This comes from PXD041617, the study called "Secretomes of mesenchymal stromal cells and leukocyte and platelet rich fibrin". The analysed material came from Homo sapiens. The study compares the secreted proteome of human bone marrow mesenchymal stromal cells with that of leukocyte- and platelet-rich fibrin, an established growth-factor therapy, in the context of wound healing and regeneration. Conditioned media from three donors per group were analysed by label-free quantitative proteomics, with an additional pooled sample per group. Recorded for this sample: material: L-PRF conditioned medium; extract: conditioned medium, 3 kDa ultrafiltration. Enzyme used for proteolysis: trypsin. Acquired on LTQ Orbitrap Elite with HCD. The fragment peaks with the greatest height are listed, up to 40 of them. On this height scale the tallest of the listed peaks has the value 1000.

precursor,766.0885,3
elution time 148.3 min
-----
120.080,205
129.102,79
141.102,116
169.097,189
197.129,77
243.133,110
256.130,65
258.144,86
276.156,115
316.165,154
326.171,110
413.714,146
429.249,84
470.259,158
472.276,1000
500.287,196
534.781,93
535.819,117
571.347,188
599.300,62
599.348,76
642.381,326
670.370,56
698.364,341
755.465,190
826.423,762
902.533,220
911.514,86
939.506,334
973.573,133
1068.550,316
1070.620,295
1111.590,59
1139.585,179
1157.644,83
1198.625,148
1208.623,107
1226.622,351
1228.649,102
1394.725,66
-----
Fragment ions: 276.156 (y2), 472.276 (y4), 571.347 (y5), 642.381 (y6), 755.465 (y7), 902.533 (y8), 973.573 (y9), 1070.620 (y10), 535.819 (y10^2+), 1157.644 (y11), 599.300 (b5), 698.364 (b6), 826.423 (b7), 413.714 (b7^2+), 939.506 (b8), 470.259 (b8^2+), 1068.550 (b9), 534.781 (b9^2+), 1139.585 (b10), 1226.622 (b11), 1394.725 (b13), 129.102 (y1-18), 258.144 (y2-18), 670.370 (y13-18^2+), 1208.623 (b11-18), 911.514 (a8), 1111.590 (a10), 1198.625 (a11), 141.102 (internal PA-28), 169.097 (internal PA), 197.129 (internal VP), 243.133 (internal LE), 256.130 (internal ASP), 316.165 (internal PAF), 326.171 (internal PVE), 429.249 (internal PAFL), 500.287 (internal PAFLA), 120.080 (imm(F))
Candidate sequences:
* C[Pyro-carbamidomethyl]IRVSVQLEASPAFLAVPVEK [70%]
Precursor neutral mass: 2295.244 Da